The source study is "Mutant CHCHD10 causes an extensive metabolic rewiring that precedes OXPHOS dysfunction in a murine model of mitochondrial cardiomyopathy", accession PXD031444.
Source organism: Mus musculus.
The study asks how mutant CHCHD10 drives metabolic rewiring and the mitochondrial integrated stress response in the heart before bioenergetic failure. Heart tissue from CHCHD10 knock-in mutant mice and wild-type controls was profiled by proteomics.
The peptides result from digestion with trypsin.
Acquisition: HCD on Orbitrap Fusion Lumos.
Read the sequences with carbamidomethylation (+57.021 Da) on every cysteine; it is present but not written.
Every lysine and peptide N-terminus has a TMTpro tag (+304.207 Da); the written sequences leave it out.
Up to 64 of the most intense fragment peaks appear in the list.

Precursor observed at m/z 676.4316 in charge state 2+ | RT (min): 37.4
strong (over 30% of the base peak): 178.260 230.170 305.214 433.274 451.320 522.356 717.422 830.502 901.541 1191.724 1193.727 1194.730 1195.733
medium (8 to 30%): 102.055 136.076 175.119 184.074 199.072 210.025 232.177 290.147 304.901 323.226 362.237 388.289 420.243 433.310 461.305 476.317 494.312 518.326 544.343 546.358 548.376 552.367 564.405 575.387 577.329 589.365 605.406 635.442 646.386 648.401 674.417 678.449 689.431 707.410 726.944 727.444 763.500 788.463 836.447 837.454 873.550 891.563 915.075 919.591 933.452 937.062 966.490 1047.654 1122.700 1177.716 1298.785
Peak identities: 451.32 = y1 +K; 522.36 = y2 +A; 635.44 = y3 +I; 763.50 = y5 +GA; 891.56 = y7 +GA; 362.24 = b1 +G; 461.31 = b2 +V; 518.33 = b3 +G; 589.37 = b4 +A; 646.39 = b5 +G; 717.42 = b6 +A; 830.50 = b7 +I; 901.54 = b8 +A; 433.31 = a2; 689.43 = a6; 873.55 = a8; 305.21 = whole tag
Best candidate: GVGAGAIAK (99%)
Modified residues: only the fixed ones
Calculated mass: 1350.8480 Da
Precursor mass error: +0.5 ppm
Intensity explained: 29%
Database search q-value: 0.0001
Protein's organism: Mus musculus
Residues whose order the peaks leave open: none